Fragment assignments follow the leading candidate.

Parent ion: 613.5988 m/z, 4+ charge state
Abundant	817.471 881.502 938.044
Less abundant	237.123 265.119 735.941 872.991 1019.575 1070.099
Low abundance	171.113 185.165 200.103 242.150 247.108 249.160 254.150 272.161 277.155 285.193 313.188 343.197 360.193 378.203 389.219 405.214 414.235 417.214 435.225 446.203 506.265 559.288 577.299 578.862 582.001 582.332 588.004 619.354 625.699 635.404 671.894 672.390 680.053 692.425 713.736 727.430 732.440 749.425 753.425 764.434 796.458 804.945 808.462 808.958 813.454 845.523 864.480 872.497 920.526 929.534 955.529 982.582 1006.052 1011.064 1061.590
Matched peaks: 249.160 [y(6) 3+] | 578.862 [y(10) 2+] | 635.404 [y(11) 2+ +I] | 692.425 [y(12) 2+ +N] | 735.941 [y(13) 2+ +S] | 817.471 [y(14) 2+ +Y] | 881.502 [y(15) 2+ +Q] | 588.004 [y(15) 3+] | 938.044 [y(16) 2+ +I] | 625.699 [y(16) 3+] | 1019.575 [y(17) 2+ +Y] | 680.053 [y(17) 3+] | 1070.099 [y(18) 2+ +T] | 713.736 [y(18) 3+] | 200.103 [b(3) +AAG] | 313.188 [b(4) +I] | 414.235 [b(5) +T] | 577.299 [b(6) +Y] | 727.430 [y(13)-NH3 2+] | 808.462 [y(14)-H2O 2+] | 808.958 [y(14)-NH3 2+] | 872.497 [y(15)-H2O 2+] | 872.991 [y(15)-NH3 2+] | 929.534 [y(16)-NH3 2+] | 1011.064 [y(17)-NH3 2+] | 1061.590 [y(18)-NH3 2+] | 559.288 [b(6)-H2O] | 285.193 [a(4)] | 171.113 [int GI] | 237.123 [int TY-CO] | 242.150 [int IQ] | 247.108 [int TY-H2O] | 254.150 [int GIT-H2O] | 265.119 [int TY] | 272.161 [int GIT] | 277.155 [int YI] | 343.197 [int AGIT] | 360.193 [int ITY-H2O] | 378.203 [int ITY] | 405.214 [int YIQ] | 435.225 [int GITY] | 506.265 [int TYIQ]
Likeliest peptide: AAGITYIQYSNIAARILRESLK
Estimated probability: 0.99
Chemical formula: C110H183N31O32
Share of listed intensity explained: 87%
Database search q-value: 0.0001
Measured neutral mass: 2450.366 Da
Probable second peptide in the scan: VLQSDSIIHILIAYPR, charge 3, m/z 613.36; its peaks: 619.354 [y(5)] | 732.440 [y(6)] | 845.523 [y(7)] | 982.582 [y(8)]

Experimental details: The sample under study is from Drosophila melanogaster. Conditions of this sample: material: ovary; genotype: transgenic Zucchini-TurboID; treatment: bait: Zucchini-TurboID; extract: streptavidin-enriched biotinylated peptides. Cleavage enzyme: trypsin. Data were collected with HCD fragmentation on Orbitrap Eclipse.